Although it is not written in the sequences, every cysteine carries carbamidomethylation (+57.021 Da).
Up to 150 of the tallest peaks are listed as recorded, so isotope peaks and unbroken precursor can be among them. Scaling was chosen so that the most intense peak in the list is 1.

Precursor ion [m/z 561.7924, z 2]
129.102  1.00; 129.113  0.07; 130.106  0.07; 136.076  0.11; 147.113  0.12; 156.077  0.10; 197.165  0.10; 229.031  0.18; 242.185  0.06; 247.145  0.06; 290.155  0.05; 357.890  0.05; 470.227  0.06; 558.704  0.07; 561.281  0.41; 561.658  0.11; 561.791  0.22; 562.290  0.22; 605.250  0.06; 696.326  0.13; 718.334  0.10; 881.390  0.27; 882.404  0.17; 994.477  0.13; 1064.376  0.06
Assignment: KIYIDDNNK, 99%
Mods: none
Chemical formula: C49H79N13O17
Theoretical neutral mass: 1121.5717 Da
Intensity explained: 59%
Backbone bonds with an ion: 5 of 8
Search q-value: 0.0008
Measured neutral mass: 1121.570 Da
Order not fixed by the main ion series: D5-N8
Labelled peaks:
* 147.113 = y1+
* 605.250 = y5+
* 718.334 = y6+
* 881.390 = y7+
* 994.477 = y8+
* 242.185 = b2+
* 129.102 = y1-H2O+
* 561.791 = prec++
* 136.076 = imm(Y)
* 130.106 = y1-H2O+ isotope
* 562.290 = prec++ isotope

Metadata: Sample from Homo sapiens. Protease used: Lys-N. Note that the data were acquired on Orbitrap Eclipse with HCD fragmentation.